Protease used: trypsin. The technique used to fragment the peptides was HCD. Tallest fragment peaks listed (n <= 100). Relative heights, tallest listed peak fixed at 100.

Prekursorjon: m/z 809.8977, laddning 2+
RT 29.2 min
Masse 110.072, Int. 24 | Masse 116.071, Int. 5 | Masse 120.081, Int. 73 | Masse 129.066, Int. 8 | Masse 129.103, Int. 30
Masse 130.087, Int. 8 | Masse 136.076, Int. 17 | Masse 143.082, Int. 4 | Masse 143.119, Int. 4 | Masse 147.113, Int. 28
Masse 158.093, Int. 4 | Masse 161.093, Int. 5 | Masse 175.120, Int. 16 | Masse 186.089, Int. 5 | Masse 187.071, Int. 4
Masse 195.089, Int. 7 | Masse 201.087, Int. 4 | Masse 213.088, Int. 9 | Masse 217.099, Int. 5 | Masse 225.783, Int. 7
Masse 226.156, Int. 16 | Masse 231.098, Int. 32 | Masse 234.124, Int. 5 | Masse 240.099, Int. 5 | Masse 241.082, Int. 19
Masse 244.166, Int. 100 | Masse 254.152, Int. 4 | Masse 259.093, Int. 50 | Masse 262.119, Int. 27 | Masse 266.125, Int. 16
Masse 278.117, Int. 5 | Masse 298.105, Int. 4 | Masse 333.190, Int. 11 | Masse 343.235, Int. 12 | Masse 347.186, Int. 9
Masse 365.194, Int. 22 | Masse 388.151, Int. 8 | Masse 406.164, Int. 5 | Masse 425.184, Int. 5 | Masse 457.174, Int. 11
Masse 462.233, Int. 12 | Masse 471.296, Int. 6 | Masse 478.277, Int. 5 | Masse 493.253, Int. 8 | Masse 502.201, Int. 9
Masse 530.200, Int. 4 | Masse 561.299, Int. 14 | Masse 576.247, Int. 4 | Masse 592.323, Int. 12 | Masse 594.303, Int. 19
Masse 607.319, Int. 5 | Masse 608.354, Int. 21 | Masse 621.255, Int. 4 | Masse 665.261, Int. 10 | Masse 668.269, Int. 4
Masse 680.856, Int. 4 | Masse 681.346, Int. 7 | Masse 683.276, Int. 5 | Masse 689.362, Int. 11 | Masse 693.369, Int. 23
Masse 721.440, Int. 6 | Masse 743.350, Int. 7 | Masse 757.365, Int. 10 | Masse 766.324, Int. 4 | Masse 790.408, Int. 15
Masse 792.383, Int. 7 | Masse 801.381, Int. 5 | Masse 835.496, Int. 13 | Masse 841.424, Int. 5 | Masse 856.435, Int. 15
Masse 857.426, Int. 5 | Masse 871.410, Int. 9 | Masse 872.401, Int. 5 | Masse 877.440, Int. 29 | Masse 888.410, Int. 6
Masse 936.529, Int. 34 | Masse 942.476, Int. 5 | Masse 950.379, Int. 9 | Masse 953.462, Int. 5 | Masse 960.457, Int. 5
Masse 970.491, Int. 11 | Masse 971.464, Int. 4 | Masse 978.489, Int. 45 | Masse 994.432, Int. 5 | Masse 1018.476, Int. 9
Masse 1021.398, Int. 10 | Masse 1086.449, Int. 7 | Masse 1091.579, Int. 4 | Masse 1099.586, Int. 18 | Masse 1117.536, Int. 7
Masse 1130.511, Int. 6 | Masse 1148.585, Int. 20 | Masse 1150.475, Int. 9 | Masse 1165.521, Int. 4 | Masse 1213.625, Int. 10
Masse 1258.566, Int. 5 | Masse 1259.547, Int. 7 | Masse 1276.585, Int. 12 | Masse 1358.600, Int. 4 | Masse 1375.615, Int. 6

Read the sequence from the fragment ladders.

Precursor: m/z 809.8977; charge: 2+; neutral mass: 1617.781 Da.

We read the y series from the C-terminus, starting from water plus a proton (19.018):
y1 147.113: +128.095 = K
y2 244.166: +97.053 = P
y3 343.235: +99.069 = V
y4 471.296: +128.061 = Q
y5 608.354: +137.058 = H
y6 721.440: +113.086 = L/I
y8 936.529: +215.089 = possibly N + T, or Q + S
y9 1099.586: +163.057 = Y
y10 1213.625: +114.039 = N
Difference between MH+ and the last y ion: 405.16 = an unresolved gap

b ladder as read from the N-terminus, with a proton (1.007) as the base:
b2 259.093: +258.086 = possibly E + E
b3 406.164: +147.071 = F
b5 683.276: +277.112 = possibly N + Y
b? 1276.585: +593.309 = an unresolved gap
Last b ion to MH+ minus water: 324.19 = an unresolved gap

Partial sequence: (258.086 Da)FNY(215.089 Da)LHQVPK. L = Leu or Ile.

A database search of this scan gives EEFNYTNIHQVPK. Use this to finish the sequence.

- EE: calculated 258.085, observed 258.086
- TN: calculated 215.091, observed 215.089
Whole peptide: calculated 1617.779 Da, measured 1617.781.

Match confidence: 99%
Peaks accounted for:
- imm(H), 110.072
- imm(F), 120.081
- y1-H2O, 129.103
- y1-NH3, 130.087
- imm(Y), 136.076
- y1, 147.113
- y2-H2O, 226.156
- a2, 231.098
- int FN-CO, 234.124
- b2-H2O, 241.082
- y2, 244.166
- b2, 259.093
- int FN, 262.119
- int HQ, 266.125
- y3, 343.235
- int NIH, 365.194
- b3-H2O, 388.151
- b3, 406.164
- int FNY, 425.184
- y4, 471.296
- int IHQV, 478.277
- int NIHQ, 493.253
- b4-H2O, 502.201
- y10^2, 607.319
- y5, 608.354
- b5-H2O, 665.261
- y11^2, 680.856
- b5, 683.276
- y6, 721.440
- parent-NH3^2, 801.381
- y8, 936.529
- b8-NH3, 994.432
- y9, 1099.586
- b9-H2O, 1130.511
- y10, 1213.625
- b10-H2O, 1258.566
- b10-NH3, 1259.547
- b10, 1276.585
- b11-NH3, 1358.600
- b11, 1375.615